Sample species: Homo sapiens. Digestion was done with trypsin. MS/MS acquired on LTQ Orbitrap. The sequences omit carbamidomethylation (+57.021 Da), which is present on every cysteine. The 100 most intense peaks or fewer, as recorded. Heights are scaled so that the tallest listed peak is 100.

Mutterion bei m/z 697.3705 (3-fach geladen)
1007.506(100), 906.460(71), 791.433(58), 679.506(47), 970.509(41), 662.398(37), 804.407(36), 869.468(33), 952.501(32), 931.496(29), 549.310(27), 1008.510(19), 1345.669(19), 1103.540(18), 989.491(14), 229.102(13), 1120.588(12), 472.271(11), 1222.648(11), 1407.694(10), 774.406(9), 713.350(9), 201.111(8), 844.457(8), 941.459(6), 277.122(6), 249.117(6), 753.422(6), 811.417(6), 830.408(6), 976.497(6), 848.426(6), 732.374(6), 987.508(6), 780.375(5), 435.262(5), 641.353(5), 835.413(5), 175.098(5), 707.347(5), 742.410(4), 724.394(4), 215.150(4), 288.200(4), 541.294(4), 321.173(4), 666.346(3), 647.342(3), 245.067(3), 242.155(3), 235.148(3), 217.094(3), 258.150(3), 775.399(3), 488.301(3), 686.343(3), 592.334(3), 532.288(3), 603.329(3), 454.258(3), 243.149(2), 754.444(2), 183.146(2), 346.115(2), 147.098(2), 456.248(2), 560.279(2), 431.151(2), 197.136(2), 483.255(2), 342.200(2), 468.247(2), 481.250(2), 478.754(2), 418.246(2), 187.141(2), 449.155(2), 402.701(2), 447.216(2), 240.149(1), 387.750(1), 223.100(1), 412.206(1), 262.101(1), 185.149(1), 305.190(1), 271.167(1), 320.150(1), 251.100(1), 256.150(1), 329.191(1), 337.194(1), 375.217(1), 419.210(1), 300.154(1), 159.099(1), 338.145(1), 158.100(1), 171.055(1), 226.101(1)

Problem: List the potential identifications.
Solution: VELQAK(+14.02)ADTLTDEINFLR, very likely

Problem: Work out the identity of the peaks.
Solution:
| m/z | ion |
|---|---|
| 288.200 | y2+ |
| 342.200 | b3+ |
| 418.246 | y3-NH3+ |
| 435.262 | y3+ |
| 532.288 | y4-NH3+ |
| 541.294 | b5+ |
| 549.310 | y4+ |
| 662.398 | y5+ |
| 754.444 | b7+ |
| 774.406 | y6-NH3+ |
| 775.399 | y13++ |
| 791.433 | y6+ |
| 869.468 | b8+ |
| 906.460 | y7+ |
| 931.496 | y16++ |
| 952.501 | b9-H2O+ |
| 970.509 | b9+ |
| 987.508 | y17-NH3++ |
| 989.491 | y8-H2O+ |
| 1007.506 | y8+ |
| 1008.510 | y8+ isotope |
| 1120.588 | y9+ |
| 1407.694 | y12+ |

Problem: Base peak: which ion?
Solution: Peak m/z 1007.506 -> y8+: the last 8 residues (TDEINFLR), charge 1+.

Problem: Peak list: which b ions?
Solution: b3, b5, b7, b8 and b9.

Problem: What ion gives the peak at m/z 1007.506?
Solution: That's y8+ at m/z 1007.506, in other words the last 8 residues (TDEINFLR), charge 1+.